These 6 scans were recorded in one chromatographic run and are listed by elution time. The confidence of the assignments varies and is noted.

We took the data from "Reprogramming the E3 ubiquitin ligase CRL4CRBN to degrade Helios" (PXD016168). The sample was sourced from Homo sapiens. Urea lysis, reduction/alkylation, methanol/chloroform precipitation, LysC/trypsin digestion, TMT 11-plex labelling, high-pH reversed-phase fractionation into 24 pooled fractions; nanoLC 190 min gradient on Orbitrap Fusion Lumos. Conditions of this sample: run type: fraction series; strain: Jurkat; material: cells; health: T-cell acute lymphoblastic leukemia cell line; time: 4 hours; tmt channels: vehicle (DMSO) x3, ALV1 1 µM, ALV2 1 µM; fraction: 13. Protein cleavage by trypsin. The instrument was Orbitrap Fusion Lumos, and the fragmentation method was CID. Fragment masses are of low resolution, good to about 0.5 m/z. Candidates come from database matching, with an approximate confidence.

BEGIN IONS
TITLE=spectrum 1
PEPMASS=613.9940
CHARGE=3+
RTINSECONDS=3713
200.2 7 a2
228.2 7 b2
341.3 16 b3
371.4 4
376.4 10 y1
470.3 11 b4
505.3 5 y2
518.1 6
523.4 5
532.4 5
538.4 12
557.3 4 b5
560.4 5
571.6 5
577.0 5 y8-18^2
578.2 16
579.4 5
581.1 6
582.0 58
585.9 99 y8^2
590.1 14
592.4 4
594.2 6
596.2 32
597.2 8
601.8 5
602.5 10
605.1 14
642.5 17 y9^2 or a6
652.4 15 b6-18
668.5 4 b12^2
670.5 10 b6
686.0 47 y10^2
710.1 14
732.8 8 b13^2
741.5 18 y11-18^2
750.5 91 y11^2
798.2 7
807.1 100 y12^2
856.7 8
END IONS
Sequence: NLLESIPTHSDQEK(tmt)
Estimated confidence: confident
Not ruled out: none close
Chemical formula: C76[13C]4H131N20[15N]O28; Error: +1.3 ppm; Protein match: AT-rich interactive domain-containing protein 4B (ARID4B, Q4LE39)

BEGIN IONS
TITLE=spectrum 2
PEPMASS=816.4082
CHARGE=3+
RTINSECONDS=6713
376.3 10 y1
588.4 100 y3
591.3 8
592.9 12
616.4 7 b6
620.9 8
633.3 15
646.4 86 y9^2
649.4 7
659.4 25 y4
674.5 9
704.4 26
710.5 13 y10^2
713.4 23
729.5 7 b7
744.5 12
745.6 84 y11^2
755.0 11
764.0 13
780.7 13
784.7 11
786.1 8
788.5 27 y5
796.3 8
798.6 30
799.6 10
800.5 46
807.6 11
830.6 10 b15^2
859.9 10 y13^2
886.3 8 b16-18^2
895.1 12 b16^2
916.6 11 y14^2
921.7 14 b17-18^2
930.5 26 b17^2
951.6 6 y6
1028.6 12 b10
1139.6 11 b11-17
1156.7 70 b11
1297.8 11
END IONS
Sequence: TLAQAMLNNAQPDQYEAPDK(tmt)
Estimated confidence: confident
Not ruled out: none close
Chemical formula: C102[13C]4H168N27[15N]O36S; Error: +1.1 ppm; Protein match: Transportin-1 (TNPO1, Q92973)

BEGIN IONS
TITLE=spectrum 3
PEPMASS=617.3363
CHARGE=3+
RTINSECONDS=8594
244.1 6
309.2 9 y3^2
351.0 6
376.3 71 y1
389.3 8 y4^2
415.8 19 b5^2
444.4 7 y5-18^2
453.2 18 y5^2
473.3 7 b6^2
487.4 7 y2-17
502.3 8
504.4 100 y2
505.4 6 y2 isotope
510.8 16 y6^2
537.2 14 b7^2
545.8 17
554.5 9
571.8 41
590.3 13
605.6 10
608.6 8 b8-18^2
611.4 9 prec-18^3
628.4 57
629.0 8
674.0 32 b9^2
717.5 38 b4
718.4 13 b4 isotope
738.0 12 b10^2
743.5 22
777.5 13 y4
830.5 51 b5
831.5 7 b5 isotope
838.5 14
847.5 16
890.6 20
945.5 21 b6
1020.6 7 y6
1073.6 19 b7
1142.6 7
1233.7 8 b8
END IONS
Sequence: (tmt)-MENIIDQC(cam)LQK(tmt)
Estimated confidence: confident
Not ruled out: none close
Chemical formula: C73[13C]8H138N18[15N]2O24S2; Error: +1.5 ppm; Protein match: Anaphase-promoting complex subunit 4 (ANAPC4, Q9UJX5)

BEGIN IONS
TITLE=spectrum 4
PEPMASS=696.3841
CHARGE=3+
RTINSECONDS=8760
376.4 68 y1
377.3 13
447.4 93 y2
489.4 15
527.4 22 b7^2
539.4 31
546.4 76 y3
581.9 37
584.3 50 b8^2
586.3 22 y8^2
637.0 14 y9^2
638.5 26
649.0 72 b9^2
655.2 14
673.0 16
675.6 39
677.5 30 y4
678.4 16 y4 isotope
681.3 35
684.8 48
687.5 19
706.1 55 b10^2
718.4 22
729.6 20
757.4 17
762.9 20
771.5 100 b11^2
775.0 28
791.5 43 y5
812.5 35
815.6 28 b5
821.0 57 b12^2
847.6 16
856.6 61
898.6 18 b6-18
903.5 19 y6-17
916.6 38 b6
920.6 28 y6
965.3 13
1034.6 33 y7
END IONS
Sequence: (tmt)-FPS(fo)LLTHNENMVAK(tmt)
Estimated confidence: likely
Not ruled out: none close

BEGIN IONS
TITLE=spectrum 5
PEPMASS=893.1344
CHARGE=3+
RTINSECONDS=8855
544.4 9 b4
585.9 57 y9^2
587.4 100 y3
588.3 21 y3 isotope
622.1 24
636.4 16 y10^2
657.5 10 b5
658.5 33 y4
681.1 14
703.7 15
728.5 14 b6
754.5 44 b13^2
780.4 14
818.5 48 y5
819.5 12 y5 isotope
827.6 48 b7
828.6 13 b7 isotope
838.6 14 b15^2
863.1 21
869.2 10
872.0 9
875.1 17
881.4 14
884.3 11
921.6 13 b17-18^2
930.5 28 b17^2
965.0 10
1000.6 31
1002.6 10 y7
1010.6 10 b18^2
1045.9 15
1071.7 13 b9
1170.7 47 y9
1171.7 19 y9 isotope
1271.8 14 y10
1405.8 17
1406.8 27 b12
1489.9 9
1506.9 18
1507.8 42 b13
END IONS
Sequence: (tmt)-GASVLAVDEN(deam)GYTPALAC(cam)APNK(tmt)
Estimated confidence: probable
Not ruled out: none close
Chemical formula: C111[13C]8H191N27[15N]2O38S; Error: -0.8 ppm; Protein match: Serine/threonine-protein phosphatase 6 regulatory ankyrin repeat subunit A (ANKRD28, O15084)

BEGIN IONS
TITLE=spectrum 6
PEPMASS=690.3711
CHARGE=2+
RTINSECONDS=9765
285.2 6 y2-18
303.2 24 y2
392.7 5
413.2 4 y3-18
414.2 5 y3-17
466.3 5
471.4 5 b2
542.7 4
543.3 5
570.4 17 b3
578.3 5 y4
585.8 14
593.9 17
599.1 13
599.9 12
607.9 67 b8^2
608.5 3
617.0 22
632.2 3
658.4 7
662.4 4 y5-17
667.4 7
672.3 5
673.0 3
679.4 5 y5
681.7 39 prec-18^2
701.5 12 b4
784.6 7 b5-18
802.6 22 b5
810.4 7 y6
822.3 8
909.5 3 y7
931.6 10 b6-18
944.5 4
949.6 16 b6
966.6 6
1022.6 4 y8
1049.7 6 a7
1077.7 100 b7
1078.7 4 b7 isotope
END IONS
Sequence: (tmt)-QLVMTFQHF
Estimated confidence: confident
Not ruled out: none close
Chemical formula: C62[13C]4H99N14[15N]O15S; Error: +0.4 ppm; Protein match: Histone-lysine N-methyltransferase SMYD3 (SMYD3, Q9H7B4)